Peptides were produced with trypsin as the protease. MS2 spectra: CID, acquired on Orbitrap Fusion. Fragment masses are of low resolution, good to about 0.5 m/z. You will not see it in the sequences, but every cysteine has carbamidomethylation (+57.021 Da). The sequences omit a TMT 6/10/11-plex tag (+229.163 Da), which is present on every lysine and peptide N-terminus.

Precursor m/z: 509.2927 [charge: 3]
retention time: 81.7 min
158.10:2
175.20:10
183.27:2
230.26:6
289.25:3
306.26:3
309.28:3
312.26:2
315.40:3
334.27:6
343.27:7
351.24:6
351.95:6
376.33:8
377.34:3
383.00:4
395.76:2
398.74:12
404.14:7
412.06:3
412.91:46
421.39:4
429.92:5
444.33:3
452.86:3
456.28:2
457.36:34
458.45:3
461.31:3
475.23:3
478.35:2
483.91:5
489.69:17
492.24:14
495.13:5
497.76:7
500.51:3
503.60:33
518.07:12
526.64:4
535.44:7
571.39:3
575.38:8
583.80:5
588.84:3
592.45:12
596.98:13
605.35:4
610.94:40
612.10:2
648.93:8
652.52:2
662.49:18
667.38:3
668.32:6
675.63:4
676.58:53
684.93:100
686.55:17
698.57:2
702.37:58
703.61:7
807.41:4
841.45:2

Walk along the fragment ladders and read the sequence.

The precursor, m/z 509.2927 with charge state 3+, has neutral mass 1524.856 Da.

Here is the y series, read from the C-terminus and starting from water plus a proton (19.018):
y1 175.20: +156.18 = R
y2 306.26: +131.06 = M
y3 492.24: +185.98 = W
y4 605.35: +113.11 = L/I
y5 702.37: +97.02 = P
Going from the last y ion to the whole peptide (MH+): 823.49 = a gap of unknown composition

Reading the b ions from the N-terminus, with a proton (1.007) as the start:
b1 343.27: +342.26 = L/I with the terminal +229.16
b2 457.36: +114.09 = N
b4 668.32: +210.96 = possibly N + P

b 668.32 plus y 702.37 differs from the neutral mass plus two protons by 156.18 = R

Reading, N- to C-terminus: LN[gap 210.96]RPLWMR (unresolved stretches are given as masses). Mass does not tell L from I, so L stands for either.

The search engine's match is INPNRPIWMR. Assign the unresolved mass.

Gap 210.96 -> PN (211.096)
Whole peptide: calculated 1524.855 Da, measured 1524.856.

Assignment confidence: near certain
Peak identities:
  158.10 y1-NH3
  175.20 y1
  306.26 y2
  343.27 b1
  412.91 b5^2
  429.92 y6^2
  457.36 b2
  458.45 b2 13C
  461.31 b6^2
  475.23 y3-NH3
  492.24 y3
  503.60 parent-H2O^3
  518.07 b7^2
  535.44 y8^2
  592.45 y9^2
  605.35 y4
  610.94 b8^2
  668.32 b4
  676.58 b9^2
  702.37 y5